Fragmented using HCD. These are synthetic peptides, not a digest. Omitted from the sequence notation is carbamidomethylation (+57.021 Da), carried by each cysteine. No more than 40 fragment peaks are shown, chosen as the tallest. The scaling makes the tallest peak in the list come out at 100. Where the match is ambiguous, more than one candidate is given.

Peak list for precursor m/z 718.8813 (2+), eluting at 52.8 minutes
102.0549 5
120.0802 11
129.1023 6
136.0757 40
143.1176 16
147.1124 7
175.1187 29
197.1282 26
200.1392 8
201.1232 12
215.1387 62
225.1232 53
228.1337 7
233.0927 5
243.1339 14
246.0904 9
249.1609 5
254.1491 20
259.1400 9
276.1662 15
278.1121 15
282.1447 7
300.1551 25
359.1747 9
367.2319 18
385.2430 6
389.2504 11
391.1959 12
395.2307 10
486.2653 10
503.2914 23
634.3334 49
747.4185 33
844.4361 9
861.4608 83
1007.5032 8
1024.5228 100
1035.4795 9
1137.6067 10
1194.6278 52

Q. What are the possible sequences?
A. ELGLYNLMNITR
Chance of being right: 99%

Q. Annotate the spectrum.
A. 1024.5228 = y8, 861.4608 = y7, 215.1387 = a2, 225.1232 = b2-H2O, 1194.6278 = y10, 634.3334 = y5, 136.0757 = immonium Y, 747.4185 = y6, 175.1187 = y1, 300.1551 = b3, 503.2914 = y4, 276.1662 = y2, 278.1121 = internal-YN, 243.1339 = b2, 391.1959 = internal-LYN, 389.2504 = y3, 486.2653 = y4-NH3, 395.2307 = b4-H2O, 1137.6067 = y9, 359.1747 = internal-NLM, 259.1400 = y2-NH3, 246.0904 = internal-MN, 844.4361 = y7-NH3, 1007.5032 = y8-NH3, 200.1392 = internal-NL-CO, 282.1447 = b3-H2O, 228.1337 = internal-NL, 102.0549 = a1

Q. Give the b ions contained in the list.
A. b2 and b3.

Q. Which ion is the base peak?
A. At m/z 1024.5228 the ion is y8, which denotes the last 8 residues (YNLMNITR), charge 1+.

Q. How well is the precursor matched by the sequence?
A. With a calculated m/z of 718.8819, the error comes to -0.9 ppm.

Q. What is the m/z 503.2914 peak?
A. m/z 503.2914: y4, the last 4 residues (NITR), charge 1+.